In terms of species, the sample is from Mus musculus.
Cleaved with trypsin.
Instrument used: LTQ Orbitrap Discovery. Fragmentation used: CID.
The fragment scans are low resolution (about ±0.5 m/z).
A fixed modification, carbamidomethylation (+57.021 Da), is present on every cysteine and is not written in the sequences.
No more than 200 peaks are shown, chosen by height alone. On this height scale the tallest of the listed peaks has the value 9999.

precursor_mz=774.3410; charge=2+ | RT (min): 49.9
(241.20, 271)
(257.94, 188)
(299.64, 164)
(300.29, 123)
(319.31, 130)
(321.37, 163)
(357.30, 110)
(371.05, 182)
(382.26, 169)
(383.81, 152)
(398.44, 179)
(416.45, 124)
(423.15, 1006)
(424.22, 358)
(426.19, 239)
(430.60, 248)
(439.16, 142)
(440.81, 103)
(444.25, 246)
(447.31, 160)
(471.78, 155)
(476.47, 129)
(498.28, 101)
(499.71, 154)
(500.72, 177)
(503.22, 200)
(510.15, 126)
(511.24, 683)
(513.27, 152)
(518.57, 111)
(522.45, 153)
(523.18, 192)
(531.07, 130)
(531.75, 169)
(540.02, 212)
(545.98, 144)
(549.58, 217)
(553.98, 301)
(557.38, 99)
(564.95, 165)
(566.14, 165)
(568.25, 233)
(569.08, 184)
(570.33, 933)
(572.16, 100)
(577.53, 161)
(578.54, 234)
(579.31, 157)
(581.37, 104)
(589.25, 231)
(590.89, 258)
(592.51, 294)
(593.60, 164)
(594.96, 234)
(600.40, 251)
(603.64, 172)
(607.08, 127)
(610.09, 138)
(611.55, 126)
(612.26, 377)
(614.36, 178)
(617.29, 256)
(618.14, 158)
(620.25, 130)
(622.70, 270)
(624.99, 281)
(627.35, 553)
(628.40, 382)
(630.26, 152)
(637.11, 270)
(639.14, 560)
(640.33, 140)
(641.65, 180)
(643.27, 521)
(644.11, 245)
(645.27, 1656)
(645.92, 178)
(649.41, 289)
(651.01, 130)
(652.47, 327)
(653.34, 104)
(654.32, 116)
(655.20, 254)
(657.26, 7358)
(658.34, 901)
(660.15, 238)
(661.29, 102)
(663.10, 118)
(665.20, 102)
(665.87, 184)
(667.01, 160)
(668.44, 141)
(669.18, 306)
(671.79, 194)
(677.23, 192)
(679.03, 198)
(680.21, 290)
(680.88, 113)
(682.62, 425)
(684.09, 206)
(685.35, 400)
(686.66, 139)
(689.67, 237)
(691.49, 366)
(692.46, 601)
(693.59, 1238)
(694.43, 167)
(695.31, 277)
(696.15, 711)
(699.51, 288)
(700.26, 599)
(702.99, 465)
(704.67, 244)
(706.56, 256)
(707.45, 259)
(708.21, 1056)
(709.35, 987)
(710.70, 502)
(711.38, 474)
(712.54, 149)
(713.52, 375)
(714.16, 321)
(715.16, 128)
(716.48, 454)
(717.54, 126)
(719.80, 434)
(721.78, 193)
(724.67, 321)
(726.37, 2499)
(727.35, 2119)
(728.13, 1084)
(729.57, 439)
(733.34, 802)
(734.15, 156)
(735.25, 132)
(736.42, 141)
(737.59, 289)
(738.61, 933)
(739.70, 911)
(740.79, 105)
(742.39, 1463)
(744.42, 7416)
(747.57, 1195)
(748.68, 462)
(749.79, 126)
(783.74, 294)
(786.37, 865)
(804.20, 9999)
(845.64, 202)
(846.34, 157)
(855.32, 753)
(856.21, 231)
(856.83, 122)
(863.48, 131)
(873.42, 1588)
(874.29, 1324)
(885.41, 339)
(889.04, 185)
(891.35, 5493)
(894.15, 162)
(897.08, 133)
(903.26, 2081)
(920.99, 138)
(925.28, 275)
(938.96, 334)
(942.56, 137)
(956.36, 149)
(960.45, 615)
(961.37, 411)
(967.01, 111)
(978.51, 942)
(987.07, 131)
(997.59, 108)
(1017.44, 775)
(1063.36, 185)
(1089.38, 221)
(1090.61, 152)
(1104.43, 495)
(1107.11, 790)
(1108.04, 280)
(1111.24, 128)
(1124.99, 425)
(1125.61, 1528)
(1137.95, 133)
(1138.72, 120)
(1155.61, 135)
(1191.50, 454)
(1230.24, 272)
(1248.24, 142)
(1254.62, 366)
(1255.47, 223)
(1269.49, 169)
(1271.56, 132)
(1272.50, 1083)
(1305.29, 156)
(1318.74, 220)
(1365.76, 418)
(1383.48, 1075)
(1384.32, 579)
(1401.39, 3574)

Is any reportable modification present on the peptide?
The answer is yes: oxidation on M11.

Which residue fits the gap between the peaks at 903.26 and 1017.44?
The gap equals 114.18 and corresponds to asparagine (N), which has a residue mass of 114.04.

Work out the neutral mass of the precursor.
Evaluating 2 × (m/z − 1.00728) gives 1546.667 Da.

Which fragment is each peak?
804.20 = y6; 744.42 = b8; 657.26 = y5; 891.35 = b9; 1401.39 = b13; 726.37 = b8-H2O; 903.26 = y7; 645.27 = b7; 873.42 = b9-H2O; 1125.61 = b11; 1272.50 = b12; 1383.48 = b13-H2O; 423.15 = y3; 978.51 = b10; 570.33 = y4; 658.34 = y5 isotope; 786.37 = y6-H2O; 1017.44 = y8; 960.45 = b10-H2O; 1384.32 = b13-H2O isotope; 627.35 = b7-H2O; 1104.43 = y9; 1191.50 = y10; 1254.62 = b12-H2O; 424.22 = y3 isotope; 885.41 = y7-H2O; 444.25 = b5; 426.19 = b5-H2O; 503.22 = a6

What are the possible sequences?
  IEGGSSNVFSM[Oxidation]FEQ (prob. 0.99)